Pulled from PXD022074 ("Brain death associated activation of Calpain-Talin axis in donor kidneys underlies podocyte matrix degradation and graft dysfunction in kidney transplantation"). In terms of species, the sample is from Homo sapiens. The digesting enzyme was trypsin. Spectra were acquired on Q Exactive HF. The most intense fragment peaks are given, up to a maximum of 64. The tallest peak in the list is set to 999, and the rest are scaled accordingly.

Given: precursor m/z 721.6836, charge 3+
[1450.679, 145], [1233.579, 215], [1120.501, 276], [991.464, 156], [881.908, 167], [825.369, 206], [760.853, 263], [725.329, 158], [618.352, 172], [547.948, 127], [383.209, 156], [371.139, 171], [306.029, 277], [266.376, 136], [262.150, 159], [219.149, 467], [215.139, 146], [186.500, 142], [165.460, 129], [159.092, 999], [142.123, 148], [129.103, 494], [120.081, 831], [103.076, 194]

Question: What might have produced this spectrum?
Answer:
1. LTWLEASEIEDEEEKVSR: almost certain, 99%

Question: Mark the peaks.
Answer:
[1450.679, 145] n/a, [1233.579, 215] y10, [1120.501, 276] y9, [991.464, 156] y8, [881.908, 167] y15++, [825.369, 206] y14++, [760.853, 263] y13++, [725.329, 158] y12++, [618.352, 172] y5, [547.948, 127] n/a, [383.209, 156] b3-H2O, [371.139, 171] n/a, [306.029, 277] n/a, [266.376, 136] n/a, [262.150, 159] y2, [219.149, 467] n/a, [215.139, 146] b2, [186.500, 142] n/a, [165.460, 129] n/a, [159.092, 999] imm W, [142.123, 148] n/a, [129.103, 494] n/a, [120.081, 831] n/a, [103.076, 194] n/a

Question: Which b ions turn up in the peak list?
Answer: b2.

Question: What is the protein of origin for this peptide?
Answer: Arf-GAP with Rho-GAP domain, ANK repeat and PH domain-containing protein 1 (ARAP1, Q96P48), residues 1049 to 1066.

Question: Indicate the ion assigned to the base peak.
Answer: m/z 159.092: imm W, the immonium ion of tryptophan.

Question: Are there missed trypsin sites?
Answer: Total missed: 1 (after K15).